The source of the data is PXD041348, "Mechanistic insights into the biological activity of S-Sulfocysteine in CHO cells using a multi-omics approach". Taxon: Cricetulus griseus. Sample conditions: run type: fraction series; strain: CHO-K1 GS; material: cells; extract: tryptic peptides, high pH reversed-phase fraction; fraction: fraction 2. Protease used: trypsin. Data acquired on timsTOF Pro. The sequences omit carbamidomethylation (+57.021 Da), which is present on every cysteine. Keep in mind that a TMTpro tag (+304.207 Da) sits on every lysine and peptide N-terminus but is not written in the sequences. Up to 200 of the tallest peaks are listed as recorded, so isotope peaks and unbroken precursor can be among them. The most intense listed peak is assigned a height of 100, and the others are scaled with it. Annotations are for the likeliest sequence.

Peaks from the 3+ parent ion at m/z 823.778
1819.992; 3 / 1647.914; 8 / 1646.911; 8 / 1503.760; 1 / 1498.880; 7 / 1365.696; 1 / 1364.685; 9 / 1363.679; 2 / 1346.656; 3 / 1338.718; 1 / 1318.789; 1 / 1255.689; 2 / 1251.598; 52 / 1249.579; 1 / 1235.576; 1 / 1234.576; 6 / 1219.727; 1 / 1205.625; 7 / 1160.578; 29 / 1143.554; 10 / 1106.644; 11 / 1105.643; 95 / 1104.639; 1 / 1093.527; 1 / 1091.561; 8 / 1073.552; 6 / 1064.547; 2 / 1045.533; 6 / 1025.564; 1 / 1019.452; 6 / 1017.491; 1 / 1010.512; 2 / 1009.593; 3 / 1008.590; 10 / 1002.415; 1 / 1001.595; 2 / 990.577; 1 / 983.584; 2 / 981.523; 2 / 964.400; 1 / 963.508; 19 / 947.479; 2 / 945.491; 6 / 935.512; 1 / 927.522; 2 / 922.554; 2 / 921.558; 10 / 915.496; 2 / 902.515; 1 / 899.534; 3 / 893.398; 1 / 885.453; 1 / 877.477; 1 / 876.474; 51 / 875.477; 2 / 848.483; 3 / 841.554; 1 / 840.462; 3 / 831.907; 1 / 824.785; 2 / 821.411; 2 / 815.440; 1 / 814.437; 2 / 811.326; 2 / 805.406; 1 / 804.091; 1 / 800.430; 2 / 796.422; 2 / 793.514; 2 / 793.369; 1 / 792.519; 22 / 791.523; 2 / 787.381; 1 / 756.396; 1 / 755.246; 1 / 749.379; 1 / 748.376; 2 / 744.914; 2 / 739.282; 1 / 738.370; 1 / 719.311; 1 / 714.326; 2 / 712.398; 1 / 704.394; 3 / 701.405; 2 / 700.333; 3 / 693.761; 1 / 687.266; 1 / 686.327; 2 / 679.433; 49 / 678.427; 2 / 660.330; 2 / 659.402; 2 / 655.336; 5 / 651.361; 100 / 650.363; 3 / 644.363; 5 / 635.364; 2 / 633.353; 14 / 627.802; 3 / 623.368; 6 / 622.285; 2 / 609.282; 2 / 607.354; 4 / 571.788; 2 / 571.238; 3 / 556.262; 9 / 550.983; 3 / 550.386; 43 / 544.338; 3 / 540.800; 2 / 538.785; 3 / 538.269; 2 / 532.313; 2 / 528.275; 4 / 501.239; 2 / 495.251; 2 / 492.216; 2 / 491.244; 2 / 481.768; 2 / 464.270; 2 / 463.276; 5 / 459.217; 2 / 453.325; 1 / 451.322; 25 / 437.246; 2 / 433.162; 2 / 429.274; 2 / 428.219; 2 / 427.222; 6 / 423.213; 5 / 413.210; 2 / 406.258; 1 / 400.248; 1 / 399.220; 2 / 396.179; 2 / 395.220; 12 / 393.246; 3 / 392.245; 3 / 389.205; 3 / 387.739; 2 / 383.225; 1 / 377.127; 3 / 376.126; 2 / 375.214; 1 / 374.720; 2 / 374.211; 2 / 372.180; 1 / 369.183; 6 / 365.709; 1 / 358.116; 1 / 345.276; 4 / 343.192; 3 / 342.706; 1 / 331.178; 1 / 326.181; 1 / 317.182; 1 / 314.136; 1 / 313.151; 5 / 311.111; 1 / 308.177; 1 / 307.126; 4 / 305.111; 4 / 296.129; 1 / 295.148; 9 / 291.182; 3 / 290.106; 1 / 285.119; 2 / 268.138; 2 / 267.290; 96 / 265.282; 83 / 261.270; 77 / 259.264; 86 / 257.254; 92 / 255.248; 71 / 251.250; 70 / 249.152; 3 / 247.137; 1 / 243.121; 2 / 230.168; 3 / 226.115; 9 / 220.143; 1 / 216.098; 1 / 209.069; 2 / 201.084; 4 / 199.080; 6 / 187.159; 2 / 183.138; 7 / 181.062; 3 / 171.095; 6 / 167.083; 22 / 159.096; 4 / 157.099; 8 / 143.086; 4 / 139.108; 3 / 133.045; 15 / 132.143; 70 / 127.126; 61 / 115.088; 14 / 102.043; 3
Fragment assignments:
- 451.322: y1
- 550.386: y2
- 679.433: y3
- 792.519: y4
- 921.558: y5
- 1008.590: y6
- 1105.643: y7
- 392.245: b1
- 463.276: b2
- 651.361: b4
- 876.474: b6
- 963.508: b7
- 1091.561: b8
- 1251.598: b9
- 1364.685: b10
- 990.577: y6-H2O
- 744.914: y10-H2O 2+
- 532.313: b3-H2O
- 633.353: b4-H2O
- 945.491: b7-H2O
- 1073.552: b8-H2O
- 1234.576: b9-NH3
- 1346.656: b10-H2O
- 623.368: a4
- 848.483: a6
- 935.512: a7
- 313.151: int PQS
- 314.136: int PSE
- 358.116: int SQC-H2O
- 376.126: int SQC
- 427.222: int LPSE
- 556.262: int PSEIE
- 714.326: int PQSQCL
- 127.126: reporter ion
- 132.143: reporter ion
- 877.477: b6 iso1
- 922.554: y5 iso1
- 1009.593: y6 iso1
- 1106.644: y7 iso1
- 1235.576: b9-NH3 iso1
- 1365.696: b10 iso1
Best candidate: SASTPQSQCLPSEIEVK (prob. 0.99)
Modifications: only the fixed ones
Chemical formula: C93[13C]14H179N23[15N]4O36S
Monoisotopic mass: 2468.3078 Da
Cleavages seen: 14 of 16
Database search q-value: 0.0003
From protein: Anaphase-promoting complex subunit 7 (Anapc7, G3H237)
Protein's organism: Cricetulus griseus
Neutral mass: 2468.312 Da
Peptide ends: one end was not made by the enzyme
Stretches of unproven order: S3-T4, P5-Q6